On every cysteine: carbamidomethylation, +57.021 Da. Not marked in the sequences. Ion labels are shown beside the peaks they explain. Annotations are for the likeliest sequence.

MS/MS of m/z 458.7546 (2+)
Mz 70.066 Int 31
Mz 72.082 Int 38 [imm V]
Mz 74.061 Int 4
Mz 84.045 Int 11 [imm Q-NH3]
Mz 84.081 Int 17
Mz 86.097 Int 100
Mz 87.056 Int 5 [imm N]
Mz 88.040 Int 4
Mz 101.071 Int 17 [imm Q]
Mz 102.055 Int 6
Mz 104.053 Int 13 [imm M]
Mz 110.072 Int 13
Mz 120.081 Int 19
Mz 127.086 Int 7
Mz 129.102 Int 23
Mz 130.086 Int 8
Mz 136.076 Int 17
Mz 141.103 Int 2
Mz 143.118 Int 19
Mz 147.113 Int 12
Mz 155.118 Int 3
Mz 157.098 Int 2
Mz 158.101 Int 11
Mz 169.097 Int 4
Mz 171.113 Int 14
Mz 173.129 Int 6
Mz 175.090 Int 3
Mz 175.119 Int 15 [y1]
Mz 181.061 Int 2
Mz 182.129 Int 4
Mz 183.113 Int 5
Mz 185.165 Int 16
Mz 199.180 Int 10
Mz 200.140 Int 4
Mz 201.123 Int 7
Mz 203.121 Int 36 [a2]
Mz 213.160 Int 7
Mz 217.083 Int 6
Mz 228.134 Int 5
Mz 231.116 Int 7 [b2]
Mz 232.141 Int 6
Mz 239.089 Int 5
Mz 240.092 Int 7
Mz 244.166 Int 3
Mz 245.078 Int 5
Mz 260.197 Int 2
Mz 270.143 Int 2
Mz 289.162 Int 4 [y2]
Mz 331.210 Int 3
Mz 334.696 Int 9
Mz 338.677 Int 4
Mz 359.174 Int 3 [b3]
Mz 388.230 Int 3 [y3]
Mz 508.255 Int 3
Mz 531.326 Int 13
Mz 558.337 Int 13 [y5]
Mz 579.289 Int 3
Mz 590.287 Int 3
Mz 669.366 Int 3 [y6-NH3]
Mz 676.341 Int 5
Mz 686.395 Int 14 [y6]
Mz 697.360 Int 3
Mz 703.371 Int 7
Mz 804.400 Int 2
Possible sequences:
1. MVQVAVNR (prob. 0.98)
Modified residues: none | Precursor error: -1.5 ppm | Bond coverage: 5 of 7 | Precursor neutral mass: 915.495 Da | Residues the ladder does not order: M1-V2, V4-A5

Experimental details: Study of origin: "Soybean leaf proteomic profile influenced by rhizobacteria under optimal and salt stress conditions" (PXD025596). Derived from Glycine max. Sample conditions: material: leaf; setting: growth chamber, vermiculite; time: 28 days after planting. Protease used: trypsin. MS used: Q Exactive HF.